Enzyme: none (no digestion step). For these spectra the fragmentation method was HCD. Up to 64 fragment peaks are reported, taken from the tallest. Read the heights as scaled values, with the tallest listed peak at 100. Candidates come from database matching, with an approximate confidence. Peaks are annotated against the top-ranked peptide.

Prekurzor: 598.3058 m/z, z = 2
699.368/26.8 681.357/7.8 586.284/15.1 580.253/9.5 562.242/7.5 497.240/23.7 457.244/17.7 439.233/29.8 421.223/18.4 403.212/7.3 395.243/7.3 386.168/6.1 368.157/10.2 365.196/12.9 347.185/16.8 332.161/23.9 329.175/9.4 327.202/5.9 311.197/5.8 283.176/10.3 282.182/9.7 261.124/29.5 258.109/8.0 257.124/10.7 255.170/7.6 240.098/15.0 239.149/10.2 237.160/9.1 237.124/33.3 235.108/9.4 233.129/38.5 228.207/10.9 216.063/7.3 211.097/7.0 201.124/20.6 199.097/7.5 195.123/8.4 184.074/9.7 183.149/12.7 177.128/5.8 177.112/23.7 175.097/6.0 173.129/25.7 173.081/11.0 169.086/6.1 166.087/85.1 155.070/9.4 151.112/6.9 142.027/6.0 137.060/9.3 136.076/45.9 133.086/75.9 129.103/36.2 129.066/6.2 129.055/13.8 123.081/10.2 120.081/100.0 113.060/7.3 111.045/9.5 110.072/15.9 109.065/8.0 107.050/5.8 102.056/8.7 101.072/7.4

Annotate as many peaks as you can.
ion	m/z
immonium F	120.08
y1	166.09
immonium Y	136.08
y2	237.12
b6	699.37
a2	173.13
int. PYA	332.16
y4	497.24
b2	201.12
b5	586.28
int. EQQ-H2O	368.16
immonium E	102.06
b6-H2O	681.36
immonium Q	101.07
int. EQQ	386.17

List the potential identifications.
SLEQQLPYAF
Reliability: confident, 99%

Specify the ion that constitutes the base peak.
Ion immonium F is the peak at m/z 120.081: the immonium ion of phenylalanine.

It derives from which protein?
CREB-regulated transcription coactivator 1 (Crtc1, Q68ED7), residues 344 to 353.